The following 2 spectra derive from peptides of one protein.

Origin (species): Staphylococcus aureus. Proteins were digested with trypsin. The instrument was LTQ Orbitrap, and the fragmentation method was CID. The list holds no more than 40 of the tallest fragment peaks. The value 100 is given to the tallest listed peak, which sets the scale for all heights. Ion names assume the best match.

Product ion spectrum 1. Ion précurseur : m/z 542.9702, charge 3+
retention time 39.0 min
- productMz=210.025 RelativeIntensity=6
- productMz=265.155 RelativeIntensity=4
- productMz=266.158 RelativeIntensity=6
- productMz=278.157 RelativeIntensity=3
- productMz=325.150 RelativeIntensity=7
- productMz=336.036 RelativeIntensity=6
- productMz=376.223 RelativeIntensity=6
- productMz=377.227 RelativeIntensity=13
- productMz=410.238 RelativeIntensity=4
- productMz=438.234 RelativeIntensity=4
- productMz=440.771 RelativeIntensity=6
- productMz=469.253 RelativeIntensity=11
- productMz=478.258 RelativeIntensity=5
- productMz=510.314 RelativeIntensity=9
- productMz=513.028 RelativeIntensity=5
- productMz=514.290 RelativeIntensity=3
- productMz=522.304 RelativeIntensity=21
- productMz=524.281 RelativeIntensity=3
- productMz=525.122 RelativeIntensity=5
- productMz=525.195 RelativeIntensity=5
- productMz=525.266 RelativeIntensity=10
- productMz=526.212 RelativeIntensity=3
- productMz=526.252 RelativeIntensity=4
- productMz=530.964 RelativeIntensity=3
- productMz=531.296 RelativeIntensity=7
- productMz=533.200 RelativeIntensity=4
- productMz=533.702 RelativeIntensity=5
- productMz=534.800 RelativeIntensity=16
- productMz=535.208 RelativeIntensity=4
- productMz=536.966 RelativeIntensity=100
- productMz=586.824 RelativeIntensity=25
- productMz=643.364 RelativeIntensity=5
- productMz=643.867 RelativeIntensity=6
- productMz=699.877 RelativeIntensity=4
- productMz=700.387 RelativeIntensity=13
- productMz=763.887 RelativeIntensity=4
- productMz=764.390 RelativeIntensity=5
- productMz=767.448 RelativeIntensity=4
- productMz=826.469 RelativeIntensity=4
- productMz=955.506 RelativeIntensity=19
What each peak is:
y(4)+	510.314
y(7)+	767.448
y(8)++	440.771
y(9)++	522.304
y(10)++	586.824
y(11)++	643.364
y(12)++	700.387
b(3)-NH3+	325.150
b(4)-NH3+	438.234
prec-H2O+++	536.966
y(11)++ iso1	643.867
Ranking:
#1 QVNLEYLASVVHVR, 99%

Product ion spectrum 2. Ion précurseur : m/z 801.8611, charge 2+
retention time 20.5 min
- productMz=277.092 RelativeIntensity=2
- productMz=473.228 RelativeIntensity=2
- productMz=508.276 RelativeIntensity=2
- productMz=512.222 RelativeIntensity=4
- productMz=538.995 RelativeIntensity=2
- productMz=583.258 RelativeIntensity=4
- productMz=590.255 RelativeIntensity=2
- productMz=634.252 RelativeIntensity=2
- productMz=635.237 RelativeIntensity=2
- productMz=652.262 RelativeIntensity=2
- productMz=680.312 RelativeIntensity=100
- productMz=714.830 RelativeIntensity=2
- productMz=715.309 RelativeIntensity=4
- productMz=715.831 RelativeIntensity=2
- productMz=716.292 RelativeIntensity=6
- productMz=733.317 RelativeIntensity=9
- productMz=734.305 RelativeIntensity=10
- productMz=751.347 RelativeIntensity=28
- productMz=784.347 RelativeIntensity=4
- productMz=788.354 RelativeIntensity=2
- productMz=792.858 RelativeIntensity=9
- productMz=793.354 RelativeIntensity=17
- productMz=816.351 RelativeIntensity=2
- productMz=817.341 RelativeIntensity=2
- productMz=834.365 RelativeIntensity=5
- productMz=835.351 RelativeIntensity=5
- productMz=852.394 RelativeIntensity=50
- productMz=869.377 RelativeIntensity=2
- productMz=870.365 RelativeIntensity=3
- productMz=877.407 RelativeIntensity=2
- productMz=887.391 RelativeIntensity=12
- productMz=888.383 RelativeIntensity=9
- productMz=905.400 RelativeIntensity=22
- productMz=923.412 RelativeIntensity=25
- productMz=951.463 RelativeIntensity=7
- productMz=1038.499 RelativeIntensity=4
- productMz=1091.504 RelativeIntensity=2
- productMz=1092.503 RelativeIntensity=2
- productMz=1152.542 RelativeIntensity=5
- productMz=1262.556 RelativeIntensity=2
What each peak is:
y(5)+	512.222
y(6)+	583.258
y(7)+	680.312
y(8)+	751.347
y(9)+	852.394
y(10)+	951.463
y(11)+	1038.499
y(12)+	1152.542
y(14)++	714.830
b(6)+	652.262
b(9)+	923.412
b(11)+	1091.504
b(13)+	1262.556
b(6)-H2O+	634.252
b(6)-NH3+	635.237
b(7)-H2O+	733.317
b(7)-NH3+	734.305
b(8)-H2O+	834.365
b(8)-NH3+	835.351
b(9)-H2O+	905.400
prec-H2O++	792.858
prec-NH3++	793.354
b(11)+ iso1	1092.503
Ranking:
#1 SSFENSVTAPAGNQGH, 99%

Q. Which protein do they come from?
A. Aconitate hydratase A (acnA, P63433).

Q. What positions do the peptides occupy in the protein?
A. QVNLEYLASVVHVR (182-195), SSFENSVTAPAGNQGH (392-407).

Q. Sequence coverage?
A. They account for 30 of the protein's 901 residues (3%).